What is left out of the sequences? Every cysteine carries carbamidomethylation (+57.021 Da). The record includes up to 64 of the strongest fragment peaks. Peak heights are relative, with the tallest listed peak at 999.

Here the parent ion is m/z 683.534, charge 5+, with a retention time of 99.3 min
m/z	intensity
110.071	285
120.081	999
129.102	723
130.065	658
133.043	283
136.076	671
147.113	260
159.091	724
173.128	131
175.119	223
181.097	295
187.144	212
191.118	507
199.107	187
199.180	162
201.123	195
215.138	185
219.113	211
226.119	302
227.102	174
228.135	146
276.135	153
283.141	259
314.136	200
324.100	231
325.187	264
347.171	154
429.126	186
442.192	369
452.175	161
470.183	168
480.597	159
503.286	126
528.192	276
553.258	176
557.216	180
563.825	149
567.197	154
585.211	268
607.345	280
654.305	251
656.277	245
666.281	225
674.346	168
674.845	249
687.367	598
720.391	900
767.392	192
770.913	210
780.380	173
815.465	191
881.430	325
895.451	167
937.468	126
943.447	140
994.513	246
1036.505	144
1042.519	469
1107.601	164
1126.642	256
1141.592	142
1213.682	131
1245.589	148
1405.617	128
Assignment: AFQFVETHGEVCPANWTPESPTIKPSPTASK
Assignment confidence: 90%
Modified residues: only the fixed ones | Calculated mass: 3412.6398 Da | Intensity explained: 45% | Bond coverage: 12 of 30 | Precursor neutral mass: 3412.634 Da | Residues the ladder does not order: A1-F2, F4-V11, P13-W16, P18-E19, P21-I23, P25-S26, P27-S30
Ions assigned: 110.071: imm H, 120.081: imm F, 129.102: y1-H2O, 133.043: imm C(cam), 147.113: y1, 159.091: imm W, 191.118: a2, 219.113: b2, 283.141: int. PAN, 314.136: int. PES, 347.171: b3, 480.597: y14+++, 503.286: y5, 563.825: y11++, 607.345: y12++, 687.367: y7, 720.391: y14++, 770.913: y15++, 815.465: y8, 1126.642: y11, 1213.682: y12, 1245.589: b11, 1405.617: b12

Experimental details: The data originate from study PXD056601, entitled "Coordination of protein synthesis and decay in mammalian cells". The origin of the sample is Mus musculus. FASP digestion (TCEP reduction, iodoacetamide alkylation, trypsin/LysC), C18 StageTip desalting; nanoLC on 50 cm C18 column, 150 min gradient, Orbitrap Exploris 480, data-dependent HCD acquisition, label-free quantification. The protease here was trypsin. Acquisition details: instrument Orbitrap Exploris 480, fragmentation HCD.